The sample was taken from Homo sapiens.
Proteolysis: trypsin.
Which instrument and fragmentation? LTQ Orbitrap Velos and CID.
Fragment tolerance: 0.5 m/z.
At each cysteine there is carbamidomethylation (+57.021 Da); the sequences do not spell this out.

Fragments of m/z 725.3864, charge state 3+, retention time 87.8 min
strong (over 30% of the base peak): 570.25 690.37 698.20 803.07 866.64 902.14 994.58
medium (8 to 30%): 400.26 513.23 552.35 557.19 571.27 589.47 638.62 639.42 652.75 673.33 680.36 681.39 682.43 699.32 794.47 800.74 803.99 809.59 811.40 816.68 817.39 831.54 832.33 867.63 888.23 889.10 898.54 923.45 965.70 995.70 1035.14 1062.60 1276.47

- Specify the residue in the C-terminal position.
  Arginine, symbol R.

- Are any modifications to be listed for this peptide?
  Yes. What should be reported: a heavy SILAC label on K7 and a heavy SILAC label on R19.

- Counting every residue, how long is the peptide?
  19 amino acid residues.

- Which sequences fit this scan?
  VTQLDPK(+8)EEEVSLQGINTR(+10)
Confidence: confident, 99%

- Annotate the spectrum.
    400.26 y3
  513.23 y4
  570.25 y5
  698.20 y6
  811.40 y7
  898.54 y8
  809.59 y14^2+
  866.64 y15^2+
  923.45 y16^2+
  557.19 b5
  589.47 b10^2+
  1276.47 b11
  638.62 b11^2+
  803.07 b14^2+
  831.54 b15^2+
  888.23 b16^2+
  552.35 y5-H2O
  680.36 y6-H2O
  681.39 y6-NH3
  673.33 b12-H2O^2+
  571.27 y5 M+1
  699.32 y6 M+1

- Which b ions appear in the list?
  b5, b10, b11, b14, b15 and b16.

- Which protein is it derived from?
  Actin-binding protein WASF2 (WASF2, Q9Y6W5), residues 79 to 97.

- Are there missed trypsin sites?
  No site was missed.